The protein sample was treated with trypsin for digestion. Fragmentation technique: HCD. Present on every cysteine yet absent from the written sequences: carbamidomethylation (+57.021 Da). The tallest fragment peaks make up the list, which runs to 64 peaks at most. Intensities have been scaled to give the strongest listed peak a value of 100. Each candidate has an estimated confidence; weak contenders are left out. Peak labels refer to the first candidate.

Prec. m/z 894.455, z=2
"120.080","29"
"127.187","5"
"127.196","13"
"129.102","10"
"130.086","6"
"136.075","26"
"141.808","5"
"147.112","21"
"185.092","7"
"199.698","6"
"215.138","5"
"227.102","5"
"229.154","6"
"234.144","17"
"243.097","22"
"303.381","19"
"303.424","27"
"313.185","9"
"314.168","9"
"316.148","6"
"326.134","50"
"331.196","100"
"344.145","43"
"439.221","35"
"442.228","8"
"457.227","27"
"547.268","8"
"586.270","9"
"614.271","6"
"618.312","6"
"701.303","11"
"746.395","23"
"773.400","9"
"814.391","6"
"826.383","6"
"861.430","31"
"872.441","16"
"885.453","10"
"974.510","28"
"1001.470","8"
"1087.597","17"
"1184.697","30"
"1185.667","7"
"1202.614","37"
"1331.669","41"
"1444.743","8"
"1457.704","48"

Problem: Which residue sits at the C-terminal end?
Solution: The residue is lysine (K).

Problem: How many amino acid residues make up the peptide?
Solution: Residues: 16.

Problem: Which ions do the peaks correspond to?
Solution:
* 331.196 = y3
* 326.134 = b3-H2O
* 1457.704 = b13
* 344.145 = b3
* 1331.669 = y12
* 1202.614 = y11
* 439.221 = b4-H2O
* 861.430 = y8
* 974.510 = y9
* 457.227 = b4
* 746.395 = y7
* 243.097 = b2
* 147.112 = y1
* 234.144 = y2
* 1087.597 = y10
* 701.303 = b6
* 885.453 = precursor-H2O^2+
* 129.102 = y1-H2O
* 586.270 = b5
* 313.185 = y3-H2O
* 773.400 = y14^2+
* 314.168 = y3-NH3
* 547.268 = y5
* 1444.743 = y13
* 185.092 = internal PS
* 618.312 = y6
* 814.391 = b7
* 316.148 = a3
* 130.086 = y1-NH3
* 215.138 = internal TL

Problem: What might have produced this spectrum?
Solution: (+42.01)-AETLEDLIDKATDPSK
Match confidence: strong
Alternatives: none close

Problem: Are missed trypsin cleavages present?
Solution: Number missed: 1, directly after K10.